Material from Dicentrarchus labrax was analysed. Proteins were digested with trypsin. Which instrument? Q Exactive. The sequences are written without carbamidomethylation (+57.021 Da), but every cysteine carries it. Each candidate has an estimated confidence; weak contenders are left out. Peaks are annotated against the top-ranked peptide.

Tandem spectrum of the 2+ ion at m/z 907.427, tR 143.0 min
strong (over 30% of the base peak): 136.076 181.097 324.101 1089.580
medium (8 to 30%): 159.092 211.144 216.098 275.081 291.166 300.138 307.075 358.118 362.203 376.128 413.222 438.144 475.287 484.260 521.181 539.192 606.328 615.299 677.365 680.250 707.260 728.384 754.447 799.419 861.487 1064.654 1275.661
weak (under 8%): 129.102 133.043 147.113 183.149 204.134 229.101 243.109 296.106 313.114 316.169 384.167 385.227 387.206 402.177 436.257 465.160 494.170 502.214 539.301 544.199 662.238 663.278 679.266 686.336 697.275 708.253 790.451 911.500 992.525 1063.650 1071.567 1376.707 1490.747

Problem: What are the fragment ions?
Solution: 129.102 y1-H2O | 133.043 C(cam) immonium | 136.076 Y immonium | 147.113 y1 | 159.092 W immonium | 204.134 y2 | 216.098 int(NT) | 229.101 int(PM) | 275.081 int(CN) | 291.166 y3 | 296.106 a2 | 300.138 int(PMA) | 316.169 int(MAI) | 324.101 b2 | 358.118 int(CNT-H2O) | 362.203 y4 | 376.128 int(CNT) | 384.167 int(NTW-H2O) | 387.206 int(MAIA) | 402.177 int(NTW) | 413.222 int(PMAI) | 438.144 b3 | 475.287 y5 | 484.260 int(PMAIA) | 521.181 b4-H2O | 539.192 b4 | 606.328 y6 | 615.299 int(PMAIAM) | 677.365 y7 | 707.260 b5-H2O | 790.451 y8 | 861.487 y9 | 992.525 y10 | 1071.567 y11-H2O | 1089.580 y11 | 1275.661 y12 | 1376.707 y13 | 1490.747 y14

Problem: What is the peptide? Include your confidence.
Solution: YCNTWPMAIAMLASGK [very high]

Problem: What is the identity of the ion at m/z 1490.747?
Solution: For m/z 1490.747, the assignment is y14: the last 14 residues (NTWPMAIAMLASGK), charge 1+.

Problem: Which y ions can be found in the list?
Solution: y1, y2, y3, y4, y5, y6, y7, y8, y9, y10, y11, y12, y13 and y14.

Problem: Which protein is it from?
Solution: Sorbitol dehydrogenase (sord, A0A8P4KBR3), residues 301 to 316.